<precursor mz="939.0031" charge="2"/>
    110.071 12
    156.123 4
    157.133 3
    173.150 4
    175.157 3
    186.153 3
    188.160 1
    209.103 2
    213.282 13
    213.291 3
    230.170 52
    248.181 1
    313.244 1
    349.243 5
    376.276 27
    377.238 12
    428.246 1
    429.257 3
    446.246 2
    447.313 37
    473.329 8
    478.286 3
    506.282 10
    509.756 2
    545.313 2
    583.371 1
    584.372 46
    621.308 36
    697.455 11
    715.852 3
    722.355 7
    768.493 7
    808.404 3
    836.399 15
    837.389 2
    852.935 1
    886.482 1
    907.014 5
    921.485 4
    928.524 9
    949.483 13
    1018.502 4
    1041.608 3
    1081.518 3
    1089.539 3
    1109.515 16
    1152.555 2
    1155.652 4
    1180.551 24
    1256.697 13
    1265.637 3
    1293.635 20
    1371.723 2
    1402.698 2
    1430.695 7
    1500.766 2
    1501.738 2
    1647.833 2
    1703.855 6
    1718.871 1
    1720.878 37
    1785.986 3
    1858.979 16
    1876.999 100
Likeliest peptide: [+229.1629]-FEDTNLC[+57.0215]AIHAK[+229.1629] 0.99
Modifications: a TMT 6/10/11-plex tag on the N-terminus, carbamidomethylation on C7 and a TMT 6/10/11-plex tag on K12 | Formula: C77[13C]8H135N19[15N]2O24S | Theoretical neutral mass: 1875.9919 Da | Precursor error: -0.1 ppm | Intensity explained: 79% | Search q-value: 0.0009 | Cleavage: one end was not made by the enzyme | Order not shown by the fragments: none
Ions assigned: 376.276 (y1 +K[+229.1629]); 447.313 (y2 +A); 584.372 (y3 +H); 697.455 (y4 +I); 768.493 (y5 +A); 928.524 (y6 +C[+57.0215]); 1041.608 (y7 +L); 1155.652 (y8 +N); 1256.697 (y9 +T); 1371.723 (y10 +D); 1500.766 (y11 +E); 377.238 (b1 +[+229.1629]-F); 506.282 (b2 +E); 621.308 (b3 +D); 722.355 (b4 +T); 836.399 (b5 +N); 949.483 (b6 +L); 1109.515 (b7 +C[+57.0215]); 1180.551 (b8 +A); 1293.635 (b9 +I); 1430.695 (b10 +H); 715.852 (b10 2+); 1501.738 (b11 +A); 349.243 (a1); 478.286 (a2); 808.404 (a5); 921.485 (a6); 1081.518 (a7); 1152.555 (a8); 1265.637 (a9); 1402.698 (a10); 1876.999 (p); 209.103 (HA internal); 110.071 (imm. H); 230.170 (whole tag)

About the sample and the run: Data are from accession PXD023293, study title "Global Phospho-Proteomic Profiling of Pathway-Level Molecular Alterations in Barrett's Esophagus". The analysed material came from Homo sapiens. Conditions of this sample: material: esophageal biopsy; multiplexed: Barrett's esophagus, paired adjacent normal and non-Barrett's control biopsies. The peptides result from digestion with trypsin. Mass spectrometer used: Q Exactive HF-X. The software merged each recognised isotope cluster into one peak at charge 1.